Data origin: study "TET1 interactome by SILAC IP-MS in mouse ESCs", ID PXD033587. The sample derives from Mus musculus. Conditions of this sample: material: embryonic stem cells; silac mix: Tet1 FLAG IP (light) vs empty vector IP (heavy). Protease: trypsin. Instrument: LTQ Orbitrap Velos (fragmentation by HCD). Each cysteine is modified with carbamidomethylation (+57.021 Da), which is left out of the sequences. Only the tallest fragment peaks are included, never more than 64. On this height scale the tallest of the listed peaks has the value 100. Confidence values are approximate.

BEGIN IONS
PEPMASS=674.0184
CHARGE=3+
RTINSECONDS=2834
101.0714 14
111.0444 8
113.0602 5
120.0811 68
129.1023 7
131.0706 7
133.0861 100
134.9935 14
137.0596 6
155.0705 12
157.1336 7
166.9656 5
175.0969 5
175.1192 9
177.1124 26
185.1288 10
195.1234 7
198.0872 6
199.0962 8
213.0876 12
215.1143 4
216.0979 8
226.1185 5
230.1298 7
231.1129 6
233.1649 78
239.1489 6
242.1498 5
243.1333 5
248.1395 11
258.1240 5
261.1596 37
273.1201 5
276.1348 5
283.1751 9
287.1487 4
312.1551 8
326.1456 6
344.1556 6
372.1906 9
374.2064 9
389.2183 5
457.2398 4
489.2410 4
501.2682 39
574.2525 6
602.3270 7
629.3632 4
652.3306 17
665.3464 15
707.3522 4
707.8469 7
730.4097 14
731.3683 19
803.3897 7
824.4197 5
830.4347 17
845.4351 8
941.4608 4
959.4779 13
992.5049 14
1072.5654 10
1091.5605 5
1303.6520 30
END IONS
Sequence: FILAGSQPDVFDTKPQEK
Match confidence: 90%
Chemical formula: C92H142N22O29; Matched intensity: 46%; Bonds covered: 7 of 17; From protein: Methylcytosine dioxygenase TET1 (Tet1, Q3URK3); Taxon: Mus musculus; Observed mass: 2019.033 Da; Residues the ladder does not order: F1-I2, L3-Q7, P8-V10, P15-K18
Peak identities: 101.0714: Q immonium; 120.0811: F immonium; 129.1023: y1-H2O; 198.0872: int AGS-H2O; 216.0979: int AGS; 233.1649: a2; 242.1498: int LAG; 261.1596: b2; 273.1201: int GSQ; 312.1551: int PDV; 344.1556: int AGSQ; 501.2682: y4; 574.2525: int PDVFD; 629.3632: y5; 652.3306: y11++; 707.3522: y12-H2O++; 707.8469: y12-NH3++; 730.4097: y6; 845.4351: y7; 992.5049: y8; 1303.6520: y11